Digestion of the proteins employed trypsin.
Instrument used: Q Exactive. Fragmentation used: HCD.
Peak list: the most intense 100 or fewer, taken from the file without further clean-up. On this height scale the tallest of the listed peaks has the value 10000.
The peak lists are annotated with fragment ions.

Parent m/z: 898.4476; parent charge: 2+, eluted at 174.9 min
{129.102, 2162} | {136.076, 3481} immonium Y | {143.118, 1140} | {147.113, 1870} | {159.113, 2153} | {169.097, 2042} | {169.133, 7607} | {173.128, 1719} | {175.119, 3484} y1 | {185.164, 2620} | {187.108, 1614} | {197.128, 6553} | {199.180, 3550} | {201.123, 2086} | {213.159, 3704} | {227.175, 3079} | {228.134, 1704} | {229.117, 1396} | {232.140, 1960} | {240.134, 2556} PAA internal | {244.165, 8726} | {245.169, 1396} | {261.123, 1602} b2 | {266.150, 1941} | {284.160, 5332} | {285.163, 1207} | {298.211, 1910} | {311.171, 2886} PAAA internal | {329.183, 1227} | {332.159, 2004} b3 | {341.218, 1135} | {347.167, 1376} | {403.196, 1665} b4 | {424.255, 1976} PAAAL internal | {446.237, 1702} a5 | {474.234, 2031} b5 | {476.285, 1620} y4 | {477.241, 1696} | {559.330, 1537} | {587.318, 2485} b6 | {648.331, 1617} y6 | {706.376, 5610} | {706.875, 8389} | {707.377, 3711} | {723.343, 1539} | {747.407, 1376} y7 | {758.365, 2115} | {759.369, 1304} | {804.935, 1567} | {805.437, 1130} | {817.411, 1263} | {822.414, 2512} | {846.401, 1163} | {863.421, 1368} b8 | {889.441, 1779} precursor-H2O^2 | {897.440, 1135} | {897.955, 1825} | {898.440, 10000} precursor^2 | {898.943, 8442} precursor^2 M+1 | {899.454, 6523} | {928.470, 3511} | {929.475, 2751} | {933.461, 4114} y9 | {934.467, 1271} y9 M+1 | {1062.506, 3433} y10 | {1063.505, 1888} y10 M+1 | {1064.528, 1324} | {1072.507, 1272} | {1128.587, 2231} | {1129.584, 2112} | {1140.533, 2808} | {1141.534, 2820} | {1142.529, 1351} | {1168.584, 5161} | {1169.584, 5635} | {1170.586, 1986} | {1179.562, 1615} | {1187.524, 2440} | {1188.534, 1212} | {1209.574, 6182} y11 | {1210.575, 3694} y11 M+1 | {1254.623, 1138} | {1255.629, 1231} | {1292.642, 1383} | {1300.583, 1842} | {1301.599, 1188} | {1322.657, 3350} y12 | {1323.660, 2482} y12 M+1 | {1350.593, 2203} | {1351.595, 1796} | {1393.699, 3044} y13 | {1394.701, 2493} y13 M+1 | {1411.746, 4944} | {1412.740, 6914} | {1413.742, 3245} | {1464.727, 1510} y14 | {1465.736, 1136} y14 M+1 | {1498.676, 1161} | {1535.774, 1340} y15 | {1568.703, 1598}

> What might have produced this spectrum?
YPAAALFEGEVGDVTTR
Certainty: very strong, 99%
Looks chimeric with: SVPVPSVSLGLGNDLDPK (2+), giving y1 147.11, b2 187.11, y2 244.17, b3 284.16, y7 758.37, y9 928.47, y11 1128.59, y14 1411.75